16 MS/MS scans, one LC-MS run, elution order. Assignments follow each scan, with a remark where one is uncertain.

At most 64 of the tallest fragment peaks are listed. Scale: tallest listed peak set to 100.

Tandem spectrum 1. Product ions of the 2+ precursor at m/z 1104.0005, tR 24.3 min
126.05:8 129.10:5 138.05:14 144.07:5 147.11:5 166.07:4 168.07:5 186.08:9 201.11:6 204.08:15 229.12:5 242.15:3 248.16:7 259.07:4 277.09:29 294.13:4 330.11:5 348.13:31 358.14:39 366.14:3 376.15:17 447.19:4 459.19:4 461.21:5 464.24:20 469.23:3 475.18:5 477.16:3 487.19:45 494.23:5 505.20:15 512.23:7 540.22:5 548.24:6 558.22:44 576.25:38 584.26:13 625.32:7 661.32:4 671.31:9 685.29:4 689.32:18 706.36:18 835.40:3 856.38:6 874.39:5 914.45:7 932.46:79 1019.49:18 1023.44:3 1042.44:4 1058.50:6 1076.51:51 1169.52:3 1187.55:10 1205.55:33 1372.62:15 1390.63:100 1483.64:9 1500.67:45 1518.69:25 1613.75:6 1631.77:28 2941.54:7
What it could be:
1. E(+14.02)AMEALQSQEGSPEELDTTK - likely, 65%
2. EAME(+14.02)ALQSQEGSPEELDTTK - unlikely, 20%
These differ only in where the modification sits.
Protein: Riboflavin-binding protein-like (RBP, A0AAD8FQZ3)
Assigned peaks for the first candidate: 147.11 -> y1 +K, 248.16 -> y2 +T, 464.24 -> y4 +DT, 706.36 -> y6 +EL, 835.40 -> y7 +E, 932.46 -> y8 +P, 1019.49 -> y9 +S, 1076.51 -> y10 +G, 1205.55 -> y11 +E, 475.18 -> b4, 874.39 -> b8, 129.10 -> y1-H2O, 914.45 -> y8-H2O, 1058.50 -> y10-H2O, 1187.55 -> y11-H2O, 856.38 -> b8-H2O, 1483.64 -> b14-H2O, 447.19 -> a4, 584.26 -> int. PEELD

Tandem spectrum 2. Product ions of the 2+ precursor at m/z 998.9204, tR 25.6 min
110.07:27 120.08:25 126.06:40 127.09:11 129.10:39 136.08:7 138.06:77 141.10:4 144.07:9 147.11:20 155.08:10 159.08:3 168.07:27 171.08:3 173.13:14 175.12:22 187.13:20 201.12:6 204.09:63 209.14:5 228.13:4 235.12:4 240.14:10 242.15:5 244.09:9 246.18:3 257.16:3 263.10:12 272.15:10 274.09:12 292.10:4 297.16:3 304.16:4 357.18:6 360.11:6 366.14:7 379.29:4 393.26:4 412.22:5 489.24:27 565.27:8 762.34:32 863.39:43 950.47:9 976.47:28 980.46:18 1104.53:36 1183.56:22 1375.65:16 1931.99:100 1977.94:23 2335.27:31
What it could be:
1. FDEDDN(+0.98)GVQLTGTN(+0.98)GQER - probable, 95%
Backbone bonds with an ion: 9 of 17 | Order taken from the database: F1-D2, E3-D5, N6-V8, G12-N14, G15-Q16
Assigned peaks: 175.12 -> y1 +R, 304.16 -> y2 +E, 489.24 -> y4 +GQ, 762.34 -> y7 +GTN(+0.98), 863.39 -> y8 +T, 976.47 -> y9 +L, 1104.53 -> y10 +Q, 1375.65 -> y13 +N(+0.98)GV, 263.10 -> b2 +FD, 360.11 -> int. DED, 120.08 -> immonium F

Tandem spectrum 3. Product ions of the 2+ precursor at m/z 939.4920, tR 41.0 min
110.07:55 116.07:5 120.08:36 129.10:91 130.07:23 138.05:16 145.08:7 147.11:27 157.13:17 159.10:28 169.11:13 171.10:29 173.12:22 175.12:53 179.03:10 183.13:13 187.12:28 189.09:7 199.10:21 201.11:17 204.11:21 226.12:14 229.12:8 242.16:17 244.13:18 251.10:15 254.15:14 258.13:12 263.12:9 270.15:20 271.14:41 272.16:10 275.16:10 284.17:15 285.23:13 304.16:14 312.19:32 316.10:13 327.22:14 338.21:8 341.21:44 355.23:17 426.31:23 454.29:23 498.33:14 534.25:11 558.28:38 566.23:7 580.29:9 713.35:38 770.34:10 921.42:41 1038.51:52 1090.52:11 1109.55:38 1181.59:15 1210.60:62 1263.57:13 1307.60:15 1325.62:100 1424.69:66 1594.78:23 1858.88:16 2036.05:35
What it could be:
1. VALGLVDTAVPEHW(+15.99)AQR - likely, 70%
2. VALGLVDTAVPEH(+15.99)WAQR - unlikely, 5%
These differ only in where the modification sits.
Assigned peaks for the first candidate: 175.12 -> y1 +R, 713.35 -> y5, 1038.51 -> y8 +VPE, 1109.55 -> y9 +A, 1210.60 -> y10 +T, 1325.62 -> y11 +D, 1424.69 -> y12 +V, 1594.78 -> y14 +GL, 558.28 -> y4-H2O, 921.42 -> y7-H2O, 1307.60 -> y11-H2O, 254.15 -> int. TAV-H2O, 272.16 -> int. TAV, 355.23 -> int. ALGL, 110.07 -> immonium H

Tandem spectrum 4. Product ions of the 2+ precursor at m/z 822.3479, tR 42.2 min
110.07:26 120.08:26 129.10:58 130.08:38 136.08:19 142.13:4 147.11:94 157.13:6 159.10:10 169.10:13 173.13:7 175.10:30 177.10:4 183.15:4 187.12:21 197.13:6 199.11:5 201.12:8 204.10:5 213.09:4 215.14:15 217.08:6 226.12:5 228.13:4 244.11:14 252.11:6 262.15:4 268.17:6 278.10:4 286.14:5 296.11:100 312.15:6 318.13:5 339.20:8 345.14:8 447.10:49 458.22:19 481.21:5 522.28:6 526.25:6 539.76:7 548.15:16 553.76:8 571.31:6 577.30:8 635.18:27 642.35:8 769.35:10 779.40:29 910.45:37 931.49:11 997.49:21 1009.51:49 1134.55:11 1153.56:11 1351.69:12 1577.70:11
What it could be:
1. ITDQIAHMVSTC(+47.98)C(+45.99)K - probable, 90%
Backbone bonds with an ion: 11 of 13 | Order taken from the database: I1-T2, D3-Q4
Assigned peaks: 147.11 -> y1 +K, 296.11 -> y2 +C(+45.99), 447.10 -> y3 +C(+47.98), 548.15 -> y4 +T, 635.18 -> y5 +S, 215.14 -> b2 +IT, 458.22 -> b4 +DQ, 571.31 -> b5 +I, 642.35 -> b6 +A, 779.40 -> b7 +H, 910.45 -> b8 +M, 1009.51 -> b9 +V, 278.10 -> y2-H2O, 197.13 -> b2-H2O, 312.15 -> b3-H2O, 539.76 -> b10-H2O++, 217.08 -> int. TD, 110.07 -> immonium H

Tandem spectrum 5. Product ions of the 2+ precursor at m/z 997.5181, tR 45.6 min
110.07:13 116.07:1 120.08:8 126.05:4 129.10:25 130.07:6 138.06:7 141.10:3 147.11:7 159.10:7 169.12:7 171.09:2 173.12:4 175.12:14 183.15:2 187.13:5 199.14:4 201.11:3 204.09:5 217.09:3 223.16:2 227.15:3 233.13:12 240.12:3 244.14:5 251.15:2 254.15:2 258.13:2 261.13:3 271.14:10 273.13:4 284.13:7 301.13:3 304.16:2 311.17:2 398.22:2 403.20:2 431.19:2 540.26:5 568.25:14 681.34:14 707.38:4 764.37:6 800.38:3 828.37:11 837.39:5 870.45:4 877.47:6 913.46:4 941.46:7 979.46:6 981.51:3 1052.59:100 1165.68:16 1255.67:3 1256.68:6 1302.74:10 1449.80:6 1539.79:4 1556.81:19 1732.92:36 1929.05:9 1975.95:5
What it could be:
1. M(+15.99)IPADFHIPVQTQNPIR as its M+1 isotope - probable, 85%
Backbone bonds with an ion: 6 of 16 | Order taken from the database: M1-I2, P3-D5, P9-I16
Assigned peaks: 175.12 -> y1 +R, 1052.59 -> y9, 1165.68 -> y10 +I, 1302.74 -> y11 +H, 1449.80 -> y12 +F, 1732.92 -> y15 +PAD, 261.13 -> b2 +M(+15.99)I, 828.37 -> b7, 941.46 -> b8 +I, 764.37 -> b7-CH4SO, 233.13 -> a2, 800.38 -> a7, 913.46 -> a8, 284.13 -> int. PAD, 398.22 -> int. FHI, 431.19 -> int. PADF, 568.25 -> int. PADFH, 681.34 -> int. PADFHI, 110.07 -> immonium H, 120.08 -> immonium F

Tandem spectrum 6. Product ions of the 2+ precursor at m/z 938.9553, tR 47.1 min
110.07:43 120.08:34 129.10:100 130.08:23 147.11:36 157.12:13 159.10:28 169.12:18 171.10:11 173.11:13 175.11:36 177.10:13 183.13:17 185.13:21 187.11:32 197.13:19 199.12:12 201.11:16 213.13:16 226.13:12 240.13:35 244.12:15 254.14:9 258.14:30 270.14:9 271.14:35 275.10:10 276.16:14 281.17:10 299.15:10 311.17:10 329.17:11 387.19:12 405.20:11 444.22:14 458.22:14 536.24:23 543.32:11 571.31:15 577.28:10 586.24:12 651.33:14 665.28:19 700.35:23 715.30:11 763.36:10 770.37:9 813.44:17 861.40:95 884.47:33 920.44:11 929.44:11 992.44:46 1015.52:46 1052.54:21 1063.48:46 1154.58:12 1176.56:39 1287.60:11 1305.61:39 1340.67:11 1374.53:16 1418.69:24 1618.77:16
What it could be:
1. KEAELELAMPVEMEEK as its M+1 isotope - confident, 99%
Backbone bonds with an ion: 12 of 15 | Protein: Sodium/potassium-transporting ATPase subunit beta-2 (EOD39_20877, A0A444UU74) | Order taken from the database: K1-E2, A3-E4, P10-V11
Assigned peaks: 147.11 -> y1 +K, 276.16 -> y2 +E, 405.20 -> y3 +E, 536.24 -> y4 +M, 665.28 -> y5 +E, 861.40 -> y7 +PV, 992.44 -> y8 +M, 1063.48 -> y9 +A, 1176.56 -> y10 +L, 1305.61 -> y11 +E, 1418.69 -> y12 +L, 1618.77 -> y14 +AE, 258.14 -> b2 +KE, 458.22 -> b4 +AE, 571.31 -> b5 +L, 700.35 -> b6 +E, 813.44 -> b7 +L, 884.47 -> b8 +A, 1015.52 -> b9 +M, 1340.67 -> b12 +PVE, 387.19 -> y3-H2O, 1287.60 -> y11-H2O, 240.13 -> b2-H2O, 311.17 -> b3-H2O, 543.32 -> a5, 929.44 -> p-H2O++, 715.30 -> int. PVEMEE

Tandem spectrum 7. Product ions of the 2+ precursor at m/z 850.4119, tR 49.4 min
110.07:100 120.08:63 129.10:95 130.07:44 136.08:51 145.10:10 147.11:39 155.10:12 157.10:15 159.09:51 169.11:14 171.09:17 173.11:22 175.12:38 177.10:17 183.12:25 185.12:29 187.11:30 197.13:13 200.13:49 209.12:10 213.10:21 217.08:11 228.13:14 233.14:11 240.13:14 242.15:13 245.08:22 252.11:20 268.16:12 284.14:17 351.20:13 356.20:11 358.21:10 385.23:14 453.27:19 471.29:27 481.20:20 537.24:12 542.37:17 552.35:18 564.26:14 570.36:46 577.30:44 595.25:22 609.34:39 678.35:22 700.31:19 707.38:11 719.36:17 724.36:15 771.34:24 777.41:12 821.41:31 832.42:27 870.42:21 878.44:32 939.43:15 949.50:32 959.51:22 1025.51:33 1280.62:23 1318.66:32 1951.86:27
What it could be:
1. NIQATM(+15.99)FGPN(+0.98)SFLSR - probable, 90%
Backbone bonds with an ion: 7 of 14 | Protein: Superoxide dismutase [Cu-Zn] (EOD39_1855, A0A444U721) | Order taken from the database: N1-I2, A4-M6, S11-R15
Assigned peaks: 609.34 -> y5, 724.36 -> y6 +N(+0.98), 821.41 -> y7 +P, 878.44 -> y8 +G, 1025.51 -> y9 +F, 228.13 -> b2 +NI, 356.20 -> b3 +Q, 358.21 -> y3-NH3, 1280.62 -> y12-CH4SO, 120.08 -> immonium F

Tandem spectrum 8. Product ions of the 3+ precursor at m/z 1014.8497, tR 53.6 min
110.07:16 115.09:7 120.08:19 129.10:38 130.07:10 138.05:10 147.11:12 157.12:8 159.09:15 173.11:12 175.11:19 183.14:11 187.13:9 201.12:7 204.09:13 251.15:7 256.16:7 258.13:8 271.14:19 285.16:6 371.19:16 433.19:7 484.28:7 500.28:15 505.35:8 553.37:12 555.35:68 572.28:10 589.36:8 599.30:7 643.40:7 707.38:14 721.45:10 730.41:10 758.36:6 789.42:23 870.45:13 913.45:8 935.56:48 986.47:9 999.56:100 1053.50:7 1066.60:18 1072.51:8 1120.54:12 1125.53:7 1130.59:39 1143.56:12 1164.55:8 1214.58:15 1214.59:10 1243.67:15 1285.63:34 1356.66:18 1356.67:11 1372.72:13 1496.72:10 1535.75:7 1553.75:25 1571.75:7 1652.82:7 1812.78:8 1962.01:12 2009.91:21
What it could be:
1. AAIDIDEKGTEAAAGTGVEIMPISM(+15.99)PPTLK - likely, 75%
Assigned peaks: 147.11 -> y1 +K, 555.35 -> y5, 789.42 -> y7 +SM(+15.99), 999.56 -> y9 +PI, 500.28 -> y9++, 1130.59 -> y10 +M, 1243.67 -> y11 +I, 1372.72 -> y12 +E, 371.19 -> b4, 484.28 -> b5 +I, 599.30 -> b6 +D, 1143.56 -> b11, 572.28 -> b11++, 1214.59 -> b12 +A, 1285.63 -> b13 +A, 1356.66 -> b14 +A, 1571.75 -> b17 +GTG, 935.56 -> y9-CH4SO, 1066.60 -> y10-CH4SO, 870.45 -> y17-H2O++, 1125.53 -> b11-H2O, 1496.72 -> b16-H2O, 1553.75 -> b17-H2O, 1652.82 -> b18-H2O, 115.09 -> a2, 201.12 -> int. IS

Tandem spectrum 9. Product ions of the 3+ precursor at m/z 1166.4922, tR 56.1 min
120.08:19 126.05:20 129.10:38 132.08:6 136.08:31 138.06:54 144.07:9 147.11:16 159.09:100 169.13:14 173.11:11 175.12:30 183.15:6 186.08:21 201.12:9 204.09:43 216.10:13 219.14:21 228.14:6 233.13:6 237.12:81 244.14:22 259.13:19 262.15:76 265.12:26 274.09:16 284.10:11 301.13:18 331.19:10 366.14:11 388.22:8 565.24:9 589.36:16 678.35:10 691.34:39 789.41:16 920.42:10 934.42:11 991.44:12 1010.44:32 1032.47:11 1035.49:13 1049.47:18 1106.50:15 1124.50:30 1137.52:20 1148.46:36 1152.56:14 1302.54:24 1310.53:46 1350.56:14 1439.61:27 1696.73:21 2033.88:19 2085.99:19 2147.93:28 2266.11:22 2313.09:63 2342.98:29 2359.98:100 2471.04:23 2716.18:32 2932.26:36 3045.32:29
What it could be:
1. TYWNTDLN(+0.98)EPNNHAEGSLEGEDC(+45.99)AVLNSN(+0.98)SR - unlikely, 20%
2. TYWNTDLN(+0.98)EPN(+0.98)NHAEGSLEGEDC(+45.99)AVLNSNSR - unlikely, 20%
3. TYWNTDLN(+0.98)EPNN(+0.98)HAEGSLEGEDC(+45.99)AVLNSNSR - unlikely, 15%
These differ only in where the modification sits.
Assigned peaks for the first candidate: 175.12 -> y1 +R, 262.15 -> y2 +S, 691.34 -> y6, 1010.44 -> y9 +C(+45.99)AV, 2359.98 -> y22, 1302.54 -> y24++ +N(+0.98)E, 265.12 -> b2 +TY, 565.24 -> b4 +WN, 244.14 -> y2-H2O, 2342.98 -> y22-NH3, 2471.04 -> y23-H2O, 1350.56 -> y25-NH3++, 237.12 -> a2, 136.08 -> immonium Y, 159.09 -> immonium W

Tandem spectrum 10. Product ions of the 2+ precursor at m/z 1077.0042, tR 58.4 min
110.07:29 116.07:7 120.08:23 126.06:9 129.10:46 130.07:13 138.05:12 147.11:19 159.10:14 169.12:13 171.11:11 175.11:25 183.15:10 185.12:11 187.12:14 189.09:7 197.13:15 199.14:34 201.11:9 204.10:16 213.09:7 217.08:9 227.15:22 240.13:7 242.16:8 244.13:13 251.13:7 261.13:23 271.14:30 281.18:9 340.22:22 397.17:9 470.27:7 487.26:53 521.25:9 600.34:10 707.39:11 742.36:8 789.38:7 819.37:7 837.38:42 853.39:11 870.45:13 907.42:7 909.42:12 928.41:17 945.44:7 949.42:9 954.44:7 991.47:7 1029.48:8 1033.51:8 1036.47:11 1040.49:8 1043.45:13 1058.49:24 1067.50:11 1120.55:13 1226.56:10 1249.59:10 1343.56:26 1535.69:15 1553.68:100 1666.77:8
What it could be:
1. (+26.02)-SIIM(+15.99)LPIGGADDGEHSQNEK - possible, 40%
Assigned peaks: 147.11 -> y1 +K, 742.36 -> y6, 928.41 -> y8 +GE, 1043.45 -> y9 +D, 1343.56 -> y13, 1553.68 -> y15 +PI, 1666.77 -> y16 +L, 907.42 -> y17++ +M(+15.99), 340.22 -> b3 +(+26.02)-SII, 487.26 -> b4 +M(+15.99), 600.34 -> b5 +L, 853.39 -> y7-H2O, 1535.69 -> y15-H2O, 199.14 -> a2, 110.07 -> immonium H

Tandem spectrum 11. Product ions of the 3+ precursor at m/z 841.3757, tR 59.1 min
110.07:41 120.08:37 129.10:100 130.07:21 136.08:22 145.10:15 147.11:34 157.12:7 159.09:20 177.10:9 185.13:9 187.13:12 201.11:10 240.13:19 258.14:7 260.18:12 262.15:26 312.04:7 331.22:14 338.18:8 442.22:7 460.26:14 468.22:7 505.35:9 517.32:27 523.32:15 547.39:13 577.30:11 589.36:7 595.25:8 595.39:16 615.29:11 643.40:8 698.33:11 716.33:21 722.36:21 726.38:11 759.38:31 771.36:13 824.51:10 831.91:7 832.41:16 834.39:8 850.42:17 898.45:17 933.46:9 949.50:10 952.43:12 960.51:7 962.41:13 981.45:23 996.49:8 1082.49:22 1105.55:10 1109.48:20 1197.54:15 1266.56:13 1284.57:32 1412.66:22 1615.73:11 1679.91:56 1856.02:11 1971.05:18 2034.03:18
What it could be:
1. TATGHFTC(+45.99)LEKSDTMQC(+45.99)IEAIK as its M+3 isotope - confident, 99%
Backbone bonds with an ion: 12 of 21 | Order taken from the database: T1-H5, C8-L9, C17-I21
Assigned peaks: 147.11 -> y1 +K, 722.36 -> y6, 850.42 -> y7 +Q, 981.45 -> y8 +M, 1082.49 -> y9 +T, 1197.54 -> y10 +D, 1284.57 -> y11 +S, 1412.66 -> y12 +K, 771.36 -> y13++ +E, 468.22 -> b5, 615.29 -> b6 +F, 716.33 -> b7 +T, 832.41 -> y7-H2O, 1266.56 -> y11-H2O, 698.33 -> b7-H2O, 145.10 -> a2, 110.07 -> immonium H, 120.08 -> immonium F

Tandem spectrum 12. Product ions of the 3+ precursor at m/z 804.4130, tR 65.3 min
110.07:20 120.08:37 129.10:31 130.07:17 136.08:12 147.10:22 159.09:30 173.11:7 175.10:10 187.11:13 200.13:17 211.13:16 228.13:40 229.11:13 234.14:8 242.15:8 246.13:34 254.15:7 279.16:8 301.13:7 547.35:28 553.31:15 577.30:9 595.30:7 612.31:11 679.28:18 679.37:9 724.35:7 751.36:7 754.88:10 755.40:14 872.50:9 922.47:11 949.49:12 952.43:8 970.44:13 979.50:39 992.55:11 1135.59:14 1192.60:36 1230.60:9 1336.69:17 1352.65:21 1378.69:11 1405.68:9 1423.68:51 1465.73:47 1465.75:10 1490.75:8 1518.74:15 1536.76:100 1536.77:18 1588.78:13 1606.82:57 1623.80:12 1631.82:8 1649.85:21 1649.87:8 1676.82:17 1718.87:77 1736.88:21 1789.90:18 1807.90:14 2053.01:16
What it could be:
1. LPSVQDRPVSQEEALSAMNLNL - probable, 90%
Backbone bonds with an ion: 8 of 21 | Order taken from the database: L1-P8, S10-E12, A17-N19, L20-L22
Assigned peaks: 1518.74 -> y14, 992.55 -> b9, 1336.69 -> b12 +SQE, 1465.73 -> b13 +E, 1536.76 -> b14 +A, 1649.85 -> b15 +L, 1736.88 -> b16 +S, 2053.01 -> b19 +AMN, 228.13 -> y2-H2O, 1718.87 -> b16-H2O, 1789.90 -> b17-H2O

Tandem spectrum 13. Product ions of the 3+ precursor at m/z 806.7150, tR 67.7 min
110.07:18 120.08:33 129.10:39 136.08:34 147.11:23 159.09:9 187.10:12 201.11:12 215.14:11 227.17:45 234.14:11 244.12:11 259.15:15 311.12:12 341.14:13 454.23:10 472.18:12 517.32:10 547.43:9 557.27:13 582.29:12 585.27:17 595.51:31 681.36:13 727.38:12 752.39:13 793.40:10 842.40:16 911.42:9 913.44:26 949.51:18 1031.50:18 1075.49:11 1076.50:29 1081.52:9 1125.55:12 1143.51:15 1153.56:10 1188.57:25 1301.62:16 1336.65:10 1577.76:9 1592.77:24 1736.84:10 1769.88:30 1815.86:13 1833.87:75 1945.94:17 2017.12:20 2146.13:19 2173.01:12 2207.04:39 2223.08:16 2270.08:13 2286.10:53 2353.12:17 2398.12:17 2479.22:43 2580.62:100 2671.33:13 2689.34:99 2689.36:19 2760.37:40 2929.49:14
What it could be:
1. MPQDLPSSLEMLYADHNEISK - possible, 60%
2. MPQDLPSALEM(+15.99)LYADHNEISK - unlikely, 25%
The fragments do not clearly separate these candidates.
Assigned peaks for the first candidate: 147.11 -> y1 +K, 234.14 -> y2 +S, 727.38 -> y6, 842.40 -> y7 +D, 913.44 -> y8 +A, 1076.50 -> y9 +Y, 1736.84 -> y15, 1833.87 -> y16 +P, 1031.50 -> y18++ +DL, 472.18 -> b4, 585.27 -> b5 +L, 1815.86 -> y16-H2O, 2173.01 -> y19-NH3, 2270.08 -> y20-NH3, 557.27 -> a5, 341.14 -> int. PQD, 454.23 -> int. PQDL, 110.07 -> immonium H, 136.08 -> immonium Y

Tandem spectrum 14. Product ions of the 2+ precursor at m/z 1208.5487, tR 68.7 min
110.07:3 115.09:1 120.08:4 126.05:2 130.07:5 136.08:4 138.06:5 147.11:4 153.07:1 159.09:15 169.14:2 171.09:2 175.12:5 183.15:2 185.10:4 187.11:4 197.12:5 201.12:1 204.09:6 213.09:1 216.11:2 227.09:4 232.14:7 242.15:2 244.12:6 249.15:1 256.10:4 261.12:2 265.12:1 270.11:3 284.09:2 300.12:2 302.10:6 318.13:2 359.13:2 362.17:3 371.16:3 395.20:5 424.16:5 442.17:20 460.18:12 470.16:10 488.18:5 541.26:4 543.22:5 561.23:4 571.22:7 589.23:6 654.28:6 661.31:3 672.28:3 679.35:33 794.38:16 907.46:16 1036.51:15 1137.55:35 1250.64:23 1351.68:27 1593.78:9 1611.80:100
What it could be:
1. EDGWTTDPYTLTEIN(+0.98)GNLYGR - confident, 99%
Backbone bonds with an ion: 14 of 20 | Order taken from the database: E1-G3, T6-D7, P8-Y9, G16-L18
Assigned peaks: 175.12 -> y1 +R, 232.14 -> y2 +G, 395.20 -> y3 +Y, 679.35 -> y6 +GNL, 794.38 -> y7 +N(+0.98), 907.46 -> y8 +I, 1036.51 -> y9 +E, 1137.55 -> y10 +T, 1250.64 -> y11 +L, 1351.68 -> y12 +T, 1611.80 -> y14 +PY, 302.10 -> b3 +EDG, 488.18 -> b4 +W, 589.23 -> b5 +T, 1593.78 -> y14-H2O, 284.09 -> b3-H2O, 470.16 -> b4-H2O, 571.22 -> b5-H2O, 460.18 -> a4, 561.23 -> a5, 213.09 -> int. DP, 261.12 -> int. PY, 265.12 -> int. YT, 300.12 -> int. TTD-H2O, 318.13 -> int. TTD, 359.13 -> int. DGW, 362.17 -> int. PYT, 136.08 -> immonium Y, 159.09 -> immonium W

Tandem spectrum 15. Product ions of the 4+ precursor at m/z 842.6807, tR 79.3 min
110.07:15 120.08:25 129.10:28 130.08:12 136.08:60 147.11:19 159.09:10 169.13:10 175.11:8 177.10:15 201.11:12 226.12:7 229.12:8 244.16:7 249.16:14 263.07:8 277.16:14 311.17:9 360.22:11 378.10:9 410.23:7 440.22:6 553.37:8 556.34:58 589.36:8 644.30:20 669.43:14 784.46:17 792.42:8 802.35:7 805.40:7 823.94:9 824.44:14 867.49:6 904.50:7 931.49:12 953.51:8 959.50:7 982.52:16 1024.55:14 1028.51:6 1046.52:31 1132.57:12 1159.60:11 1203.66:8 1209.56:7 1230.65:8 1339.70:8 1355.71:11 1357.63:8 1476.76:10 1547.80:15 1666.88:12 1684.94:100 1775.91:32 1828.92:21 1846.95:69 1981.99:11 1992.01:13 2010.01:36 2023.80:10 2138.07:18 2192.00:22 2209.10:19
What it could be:
1. GASDNKAPVLAW(+15.99)IHAVEAYQALDM(+15.99)DLPVNVK - likely, 70%
Assigned peaks: 147.11 -> y1 +K, 556.34 -> y5, 669.43 -> y6 +L, 784.46 -> y7 +D, 931.49 -> y8 +M(+15.99), 1046.52 -> y9 +D, 1159.60 -> y10 +L, 1230.65 -> y11 +A, 644.30 -> b7, 953.51 -> b10 +PVL, 1024.55 -> b11 +A, 1339.70 -> b13 +W(+15.99)I, 1476.76 -> b14 +H, 1547.80 -> b15 +A, 823.94 -> b16++ +V, 1775.91 -> b17 +E, 1846.95 -> b18 +A, 2010.01 -> b19 +Y, 2138.07 -> b20 +Q, 2209.10 -> b21 +A, 867.49 -> y8-CH4SO, 982.52 -> y9-CH4SO, 1028.51 -> y9-H2O, 1828.92 -> b18-H2O, 1992.01 -> b19-H2O, 229.12 -> int. VE, 263.07 -> int. DM(+15.99), 311.17 -> int. PVN, 378.10 -> int. DM(+15.99)D, 110.07 -> immonium H, 136.08 -> immonium Y, 159.09 -> immonium W, 824.44 -> b16++ isotope

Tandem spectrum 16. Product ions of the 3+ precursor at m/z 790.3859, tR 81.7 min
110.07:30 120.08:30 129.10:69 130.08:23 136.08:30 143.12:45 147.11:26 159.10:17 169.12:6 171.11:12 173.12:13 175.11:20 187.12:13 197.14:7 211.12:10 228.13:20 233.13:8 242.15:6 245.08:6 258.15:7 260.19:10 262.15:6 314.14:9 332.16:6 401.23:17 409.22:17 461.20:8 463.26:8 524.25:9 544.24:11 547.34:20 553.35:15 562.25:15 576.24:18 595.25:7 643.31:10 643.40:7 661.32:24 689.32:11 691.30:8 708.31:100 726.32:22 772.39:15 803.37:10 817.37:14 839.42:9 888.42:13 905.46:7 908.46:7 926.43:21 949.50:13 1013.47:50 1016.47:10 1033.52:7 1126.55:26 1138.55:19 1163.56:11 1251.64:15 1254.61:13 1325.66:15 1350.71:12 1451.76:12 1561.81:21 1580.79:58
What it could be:
1. LNPYAEDLQAQLSSLW(+15.99)DSFR - probable, 90%
Backbone bonds with an ion: 11 of 19 | Protein: Apolipoprotein A-IV (apoeb, A0AAD8CTK5) | Order taken from the database: L1-N2, P3-D7, L8-Q9, S18-R20
Assigned peaks: 409.22 -> y3 +SFR, 524.25 -> y4 +D, 726.32 -> y5 +W(+15.99), 839.42 -> y6 +L, 926.43 -> y7 +S, 1013.47 -> y8 +S, 1126.55 -> y9 +L, 1254.61 -> y10 +Q, 1325.66 -> y11 +A, 228.13 -> b2 +LN, 803.37 -> b7, 708.31 -> y5-H2O, 332.16 -> int. PYA, 461.20 -> int. PYAE, 689.32 -> int. PYAEDL, 120.08 -> immonium F, 136.08 -> immonium Y

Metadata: Derived from Acipenser baerii. Seminal plasma by double centrifugation, 3 kDa concentration; TCEP reduction, MMTS alkylation, trypsin digestion, HLB desalting; Evosep One with C18 column, Orbitrap Exploris 480 DDA HCD, four MS1 ranges (350-600, 600-800, 800-1400, 350-1400 m/z). Recorded for this sample: material: seminal plasma; treatment: LH-RH injection. The enzyme used for digestion was trypsin. Tandem mass spectra were obtained on Orbitrap Exploris 480.